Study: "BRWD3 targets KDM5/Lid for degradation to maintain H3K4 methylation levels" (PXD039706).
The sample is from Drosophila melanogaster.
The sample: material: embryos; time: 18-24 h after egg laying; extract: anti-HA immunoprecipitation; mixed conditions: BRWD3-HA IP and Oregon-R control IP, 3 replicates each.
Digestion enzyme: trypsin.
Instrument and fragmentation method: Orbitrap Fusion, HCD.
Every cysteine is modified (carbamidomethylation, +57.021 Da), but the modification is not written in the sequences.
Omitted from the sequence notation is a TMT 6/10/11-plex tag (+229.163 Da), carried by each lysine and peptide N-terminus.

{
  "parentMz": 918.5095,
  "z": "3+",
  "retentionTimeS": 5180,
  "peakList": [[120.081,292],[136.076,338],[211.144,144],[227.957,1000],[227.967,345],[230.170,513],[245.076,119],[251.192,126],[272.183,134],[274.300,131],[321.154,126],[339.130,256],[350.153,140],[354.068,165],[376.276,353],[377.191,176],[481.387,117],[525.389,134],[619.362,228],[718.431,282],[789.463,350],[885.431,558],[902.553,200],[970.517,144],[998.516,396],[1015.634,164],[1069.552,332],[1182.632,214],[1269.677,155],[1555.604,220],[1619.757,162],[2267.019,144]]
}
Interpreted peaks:
376.276	y1
619.362	y3
718.431	y4
789.463	y5
902.553	y6
1015.634	y7
885.431	b5
998.516	b6
1069.552	b7
1182.632	b8
1269.677	b9
970.517	a6
136.076	imm(Y)
230.170	tag ion
Plausible peptides:
1) YNYTNIALSPDGSLLIAVNEK (confident)
Mods: only the fixed ones
Elemental formula: C119[13C]8H203N27[15N]2O38
Theoretical neutral mass: 2752.5053 Da
Precursor error: +0.5 ppm
Share of listed intensity explained: 52%
Bond coverage: 11 of 20
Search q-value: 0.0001
Protein: LD10780p (Dmel\CG12325, Q5U0X8)
Location: 56-76
Organism: Drosophila melanogaster
Measured neutral mass: 2752.507 Da
Order taken from the database: Y1-N5, P10-L14, N19-E20